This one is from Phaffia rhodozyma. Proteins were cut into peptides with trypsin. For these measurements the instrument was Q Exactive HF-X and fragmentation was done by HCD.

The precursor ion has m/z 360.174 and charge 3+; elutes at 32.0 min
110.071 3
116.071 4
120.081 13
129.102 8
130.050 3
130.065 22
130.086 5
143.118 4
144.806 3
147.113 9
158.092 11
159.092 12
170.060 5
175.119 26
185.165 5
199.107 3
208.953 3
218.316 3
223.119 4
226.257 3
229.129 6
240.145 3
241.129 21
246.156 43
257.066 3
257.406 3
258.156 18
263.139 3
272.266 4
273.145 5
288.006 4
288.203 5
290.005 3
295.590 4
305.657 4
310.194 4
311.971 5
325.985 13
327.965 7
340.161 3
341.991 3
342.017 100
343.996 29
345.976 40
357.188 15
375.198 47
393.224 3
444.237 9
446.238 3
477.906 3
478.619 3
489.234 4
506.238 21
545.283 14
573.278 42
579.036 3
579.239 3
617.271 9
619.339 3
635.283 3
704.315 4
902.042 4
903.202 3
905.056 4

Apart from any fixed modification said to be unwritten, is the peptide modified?
No, there is none to report.

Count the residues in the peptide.
The peptide has 8 residues.

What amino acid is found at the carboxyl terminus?
That is arginine (R).

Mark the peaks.
175.119 = y1; 246.156 = y2; 375.198 = y3; 506.238 = y4; 635.283 = y5; 489.234 = y7 2+; 258.156 = b2; 444.237 = b3; 573.278 = b4; 704.315 = b5; 158.092 = y1-NH3; 229.129 = y2-NH3; 357.188 = y3-H2O; 617.271 = y5-H2O; 240.145 = b2-H2O; 241.129 = b2-NH3; 545.283 = a4; 159.092 = immonium W

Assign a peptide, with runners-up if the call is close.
{"TRWEMEAR": "confident"}

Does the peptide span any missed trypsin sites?
Cleavage did not occur after R2; the total is 1.